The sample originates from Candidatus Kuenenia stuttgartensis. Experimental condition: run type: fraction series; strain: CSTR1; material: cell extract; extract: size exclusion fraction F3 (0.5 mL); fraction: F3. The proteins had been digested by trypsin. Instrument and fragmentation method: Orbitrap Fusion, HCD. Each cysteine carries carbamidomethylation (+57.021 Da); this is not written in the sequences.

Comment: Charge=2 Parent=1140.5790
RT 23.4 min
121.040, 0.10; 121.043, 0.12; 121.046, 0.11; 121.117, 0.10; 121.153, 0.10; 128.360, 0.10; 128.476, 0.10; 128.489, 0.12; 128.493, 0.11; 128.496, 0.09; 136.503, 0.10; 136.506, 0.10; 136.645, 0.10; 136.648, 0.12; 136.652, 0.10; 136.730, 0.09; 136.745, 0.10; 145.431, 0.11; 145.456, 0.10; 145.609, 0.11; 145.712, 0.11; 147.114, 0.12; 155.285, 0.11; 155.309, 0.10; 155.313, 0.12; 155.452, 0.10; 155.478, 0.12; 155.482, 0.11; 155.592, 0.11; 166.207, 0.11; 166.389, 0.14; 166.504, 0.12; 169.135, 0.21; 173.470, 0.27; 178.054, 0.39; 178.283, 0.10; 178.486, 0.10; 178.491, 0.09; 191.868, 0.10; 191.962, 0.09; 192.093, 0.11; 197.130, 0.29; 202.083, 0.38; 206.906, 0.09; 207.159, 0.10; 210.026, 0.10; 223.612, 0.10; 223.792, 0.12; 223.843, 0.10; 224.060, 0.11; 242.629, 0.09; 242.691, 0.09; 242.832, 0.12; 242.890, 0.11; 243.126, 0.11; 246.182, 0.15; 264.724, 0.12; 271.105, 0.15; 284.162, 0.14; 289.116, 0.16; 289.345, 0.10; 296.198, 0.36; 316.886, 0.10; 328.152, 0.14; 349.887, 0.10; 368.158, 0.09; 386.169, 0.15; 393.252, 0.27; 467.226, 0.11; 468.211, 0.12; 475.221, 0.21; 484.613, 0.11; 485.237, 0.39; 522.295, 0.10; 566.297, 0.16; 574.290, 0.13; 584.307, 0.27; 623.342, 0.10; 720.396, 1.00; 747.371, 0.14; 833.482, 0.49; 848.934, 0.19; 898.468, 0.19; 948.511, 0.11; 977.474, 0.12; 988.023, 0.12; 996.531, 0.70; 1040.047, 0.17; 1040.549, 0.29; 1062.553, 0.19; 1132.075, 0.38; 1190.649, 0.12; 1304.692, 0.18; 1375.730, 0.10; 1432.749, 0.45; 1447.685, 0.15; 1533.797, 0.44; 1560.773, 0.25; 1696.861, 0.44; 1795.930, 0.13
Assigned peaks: 147.114 = y1, 246.182 = y2, 393.252 = y3, 522.295 = y4, 623.342 = y5, 720.396 = y6, 833.482 = y7, 948.511 = y8, 1062.553 = y9, 1190.649 = y10, 1304.692 = y11, 1375.730 = y12, 1432.749 = y13, 1533.797 = y14, 1696.861 = y15, 848.934 = y15++, 1795.930 = y16, 898.468 = y16++, 996.531 = y18++, 1040.047 = y19++, 202.083 = b2, 289.116 = b3, 386.169 = b4, 485.237 = b5, 584.307 = b6, 747.371 = b7, 1447.685 = b14, 1560.773 = b15, 988.023 = y18-NH3++, 271.105 = b3-H2O, 368.158 = b4-H2O, 467.226 = b5-H2O, 468.211 = b5-NH3, 566.297 = b6-H2O, 1132.075 = parent-NH3++, 169.135 = internal-PV-CO, 197.130 = internal-PV, 284.162 = internal-SPV, 296.198 = internal-PVV, 328.152 = internal-PTE, 475.221 = internal-PTEF, 574.290 = internal-PTEFV, 1040.549 = y19++ M+1
Hits:
1. NSSPVVYTGANKNDLPTEFVK, probability 99%
Chemical formula: C101H158N26O34
Calculated mass: 2279.1434 Da
Protein match: Putative cytochrome c (CII) (cyt_C2, Q1PZB6)
Organism: Kuenenia stuttgartiensis
Order not shown by the fragments: N1-S2